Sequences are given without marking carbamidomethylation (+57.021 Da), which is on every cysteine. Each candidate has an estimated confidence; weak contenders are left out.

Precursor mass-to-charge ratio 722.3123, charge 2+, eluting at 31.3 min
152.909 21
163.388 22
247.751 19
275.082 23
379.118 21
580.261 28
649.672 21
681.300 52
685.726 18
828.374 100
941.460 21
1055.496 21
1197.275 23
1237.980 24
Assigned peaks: {"580.261": "y5", "681.300": "y6", "828.374": "y7", "941.460": "y8", "1055.496": "y9", "275.082": "b2"}
Possible identities:
1. CNNNIFTGMNMK - 99%
Molecular formula: C58H94N18O19S3
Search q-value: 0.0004
Observed mass: 1442.610 Da
Order not shown by the fragments: C1-N2, G8-K12

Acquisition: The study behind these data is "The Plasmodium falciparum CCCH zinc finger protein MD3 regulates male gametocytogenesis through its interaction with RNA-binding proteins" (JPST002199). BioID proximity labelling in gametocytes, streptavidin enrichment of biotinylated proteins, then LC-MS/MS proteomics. Sample details: organism: Plasmodium falciparum. Enzyme used for proteolysis: trypsin. MS/MS fragmentation: HCD.